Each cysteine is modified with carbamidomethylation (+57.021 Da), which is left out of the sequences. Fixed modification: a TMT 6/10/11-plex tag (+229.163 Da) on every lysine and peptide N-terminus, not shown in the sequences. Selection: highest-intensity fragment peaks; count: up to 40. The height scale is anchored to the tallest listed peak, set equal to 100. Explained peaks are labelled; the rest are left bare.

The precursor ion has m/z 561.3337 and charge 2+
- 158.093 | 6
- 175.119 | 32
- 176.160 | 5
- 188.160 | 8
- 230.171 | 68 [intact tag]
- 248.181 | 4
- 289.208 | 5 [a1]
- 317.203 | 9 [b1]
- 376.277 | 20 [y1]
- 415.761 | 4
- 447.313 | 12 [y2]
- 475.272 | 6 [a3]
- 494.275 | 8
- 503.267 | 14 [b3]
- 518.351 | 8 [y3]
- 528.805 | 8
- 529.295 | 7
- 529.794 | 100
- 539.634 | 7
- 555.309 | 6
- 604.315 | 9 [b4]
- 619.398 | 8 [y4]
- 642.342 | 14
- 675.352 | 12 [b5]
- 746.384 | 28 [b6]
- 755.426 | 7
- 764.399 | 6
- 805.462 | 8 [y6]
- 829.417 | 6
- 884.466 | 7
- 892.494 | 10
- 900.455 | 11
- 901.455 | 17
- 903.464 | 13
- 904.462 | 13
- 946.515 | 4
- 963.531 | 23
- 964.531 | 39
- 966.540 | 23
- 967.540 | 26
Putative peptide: SGETAAK
Match confidence: 0.99
Other candidates: none
Mods: only the fixed ones
Error: +3.1 ppm
Explained intensity: 33%
Backbone bonds with an ion: 5 of 6
From protein: Small ribosomal subunit protein mS39 (Ptcd3, Q14C51)
Location: 113-119
Species: Mus musculus
Precursor neutral mass: 1120.653 Da
Order not shown by the fragments: G2-E3

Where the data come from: The sample is from Mus musculus. Sample conditions: material: spinal cord, Triton X-100 insoluble fraction; extract: 0.5% Triton X-100 insoluble fraction. Digestion enzyme: trypsin. The spectra were recorded on Orbitrap Fusion Lumos.